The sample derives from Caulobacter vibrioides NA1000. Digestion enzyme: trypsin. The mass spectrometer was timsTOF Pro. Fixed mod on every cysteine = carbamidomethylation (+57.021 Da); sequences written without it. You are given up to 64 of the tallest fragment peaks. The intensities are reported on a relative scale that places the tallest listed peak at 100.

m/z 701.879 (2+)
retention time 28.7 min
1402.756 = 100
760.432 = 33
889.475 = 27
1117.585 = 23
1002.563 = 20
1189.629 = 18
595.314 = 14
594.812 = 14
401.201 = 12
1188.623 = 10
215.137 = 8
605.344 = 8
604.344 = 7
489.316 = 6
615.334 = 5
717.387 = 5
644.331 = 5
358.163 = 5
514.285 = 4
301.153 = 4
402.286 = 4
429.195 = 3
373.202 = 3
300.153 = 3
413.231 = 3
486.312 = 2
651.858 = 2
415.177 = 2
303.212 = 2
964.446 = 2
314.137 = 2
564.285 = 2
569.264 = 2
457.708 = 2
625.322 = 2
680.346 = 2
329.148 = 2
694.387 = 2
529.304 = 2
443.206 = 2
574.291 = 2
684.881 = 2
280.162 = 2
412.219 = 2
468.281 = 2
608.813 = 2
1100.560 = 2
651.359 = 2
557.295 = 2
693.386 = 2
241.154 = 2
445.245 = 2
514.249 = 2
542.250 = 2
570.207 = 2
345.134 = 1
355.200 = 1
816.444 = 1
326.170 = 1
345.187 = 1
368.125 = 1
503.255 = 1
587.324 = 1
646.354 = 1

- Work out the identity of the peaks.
  215.137 b2, 303.212 y2, 358.163 int. DLE, 401.201 b4, 402.286 y3, 429.195 int. ADLE, 445.245 y8(2+), 489.316 y4, 514.285 b5, 587.324 y5-17, 594.812 y11(2+), 595.314 y11(2+) M+1, 604.344 y5, 625.322 b6-18, 651.359 y12(2+), 651.858 y12(2+) M+1, 760.432 y7, 889.475 y8, 1002.563 y9, 1100.560 b11, 1117.585 y10, 1188.623 y11, 1402.756 precursor

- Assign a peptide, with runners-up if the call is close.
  {"TIADLEGVDSVKR": 0.99}

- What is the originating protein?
  Uncharacterized protein YifB (chlI, A0A0H3C2V3), residues 476 to 488.

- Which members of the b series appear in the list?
  b2, b4, b5 and b11.

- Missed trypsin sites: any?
  Number missed: 1, directly after K12.